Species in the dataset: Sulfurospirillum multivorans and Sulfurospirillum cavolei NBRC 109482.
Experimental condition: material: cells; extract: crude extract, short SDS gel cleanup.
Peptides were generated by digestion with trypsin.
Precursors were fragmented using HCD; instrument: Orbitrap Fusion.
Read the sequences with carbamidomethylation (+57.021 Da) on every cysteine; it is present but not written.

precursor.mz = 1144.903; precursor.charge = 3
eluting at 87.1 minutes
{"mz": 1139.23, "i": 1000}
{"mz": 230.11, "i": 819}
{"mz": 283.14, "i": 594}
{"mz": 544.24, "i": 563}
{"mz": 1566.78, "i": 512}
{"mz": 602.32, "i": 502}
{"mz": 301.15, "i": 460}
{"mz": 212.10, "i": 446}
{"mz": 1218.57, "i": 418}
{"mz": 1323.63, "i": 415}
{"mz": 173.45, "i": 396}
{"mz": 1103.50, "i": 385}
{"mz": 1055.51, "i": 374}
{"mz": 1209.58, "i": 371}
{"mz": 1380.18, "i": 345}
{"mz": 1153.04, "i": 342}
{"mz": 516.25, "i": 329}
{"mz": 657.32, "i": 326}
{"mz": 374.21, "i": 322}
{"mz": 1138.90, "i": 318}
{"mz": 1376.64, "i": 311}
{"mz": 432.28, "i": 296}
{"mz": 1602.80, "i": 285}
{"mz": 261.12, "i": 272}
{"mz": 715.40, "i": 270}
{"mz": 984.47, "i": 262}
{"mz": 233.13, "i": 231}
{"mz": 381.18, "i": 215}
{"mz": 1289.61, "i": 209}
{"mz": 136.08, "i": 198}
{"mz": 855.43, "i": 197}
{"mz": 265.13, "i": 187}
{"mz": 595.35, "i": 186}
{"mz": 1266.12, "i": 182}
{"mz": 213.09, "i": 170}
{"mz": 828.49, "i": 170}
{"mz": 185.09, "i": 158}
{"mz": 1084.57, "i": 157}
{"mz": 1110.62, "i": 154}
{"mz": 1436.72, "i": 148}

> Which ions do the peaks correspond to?
432.28 -> y(4); 595.35 -> y(5); 855.43 -> y(7); 984.47 -> y(8); 1055.51 -> y(9); 1218.57 -> y(10); 1289.61 -> y(11); 1376.64 -> y(12); 1103.50 -> y(20)(2+); 1153.04 -> y(21)(2+); 1209.58 -> y(22)(2+); 1266.12 -> y(23)(2+); 1323.63 -> y(24)(2+); 1380.18 -> y(25)(2+); 1436.72 -> y(26)(2+); 1566.78 -> y(28)(2+); 230.11 -> b(2); 301.15 -> b(3); 212.10 -> b(2)-18; 213.09 -> b(2)-17; 283.14 -> b(3)-18; 381.18 -> b(4)-17; 544.24 -> b(5)-17; 657.32 -> b(6)-17; 1110.62 -> b(10)-18; 1138.90 -> prec-18(3+); 1139.23 -> prec-17(3+); 233.13 -> internal-PY-28; 261.12 -> internal-PY; 374.21 -> internal-PYL; 602.32 -> internal-PYLLD; 715.40 -> internal-PYLLDI; 136.08 -> imm. Y

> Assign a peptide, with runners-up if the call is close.
QTAPYLLDIIVSNGKDEAQSAYAEEMYTALK (99%)

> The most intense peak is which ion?
mz=1139.23; ion=prec-17(3+); description=the whole peptide after loss of ammonia

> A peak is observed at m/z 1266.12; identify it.
m/z 1266.12 represents y(23)(2+), namely the last 23 residues (IIVSNGKDEAQSAYAEEMYTALK), charge 2+.

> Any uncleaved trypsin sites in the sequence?
Yes: after K15 (1 in all).

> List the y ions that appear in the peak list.
y4, y5, y7, y8, y9, y10, y11, y12, y20, y21, y22, y23, y24, y25, y26 and y28.